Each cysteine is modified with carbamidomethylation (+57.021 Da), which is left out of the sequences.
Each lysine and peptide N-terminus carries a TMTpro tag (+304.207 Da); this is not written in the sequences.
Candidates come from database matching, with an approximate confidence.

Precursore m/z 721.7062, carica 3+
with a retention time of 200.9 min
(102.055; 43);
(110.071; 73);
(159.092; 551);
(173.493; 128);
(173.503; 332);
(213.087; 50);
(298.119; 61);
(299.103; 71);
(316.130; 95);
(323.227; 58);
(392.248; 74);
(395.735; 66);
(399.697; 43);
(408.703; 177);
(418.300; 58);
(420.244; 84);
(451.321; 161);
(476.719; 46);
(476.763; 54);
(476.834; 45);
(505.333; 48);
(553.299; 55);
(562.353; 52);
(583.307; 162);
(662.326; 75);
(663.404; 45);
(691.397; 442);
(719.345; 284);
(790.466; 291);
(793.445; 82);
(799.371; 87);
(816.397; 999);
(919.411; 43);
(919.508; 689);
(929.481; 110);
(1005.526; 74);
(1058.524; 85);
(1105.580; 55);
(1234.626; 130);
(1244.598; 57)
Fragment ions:
imm. E 102.055
imm. W 159.092
int(EW-H2O) 298.119
int(EW) 316.130
b1 392.248
y8-H2O 2+ 399.697
y8 2+ 408.703
b2 505.333
b3 562.353
y6 662.326
a4 663.404
b4 691.397
y7 719.345
b5 790.466
y8-NH3 799.371
y8 816.397
b6 919.508
y9 929.481
y10 1058.524
b7 1105.580
b8 1234.626
y11 1244.598
Leading candidate: SLGEVEWELPGSGSQQR
How sure: near certain, 99%
Mods: only the fixed ones | Elemental formula: C87[13C]7H148N24[15N]2O32 | Intensity explained: 73% | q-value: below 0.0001 | Measured neutral mass: 2162.097 Da | Order taken from the database: S12-R17

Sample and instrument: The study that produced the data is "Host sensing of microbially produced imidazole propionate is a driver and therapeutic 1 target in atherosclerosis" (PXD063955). Sample species: Mus musculus. Proteolytic enzyme: trypsin. Instrument: Orbitrap Fusion; fragmentation: HCD.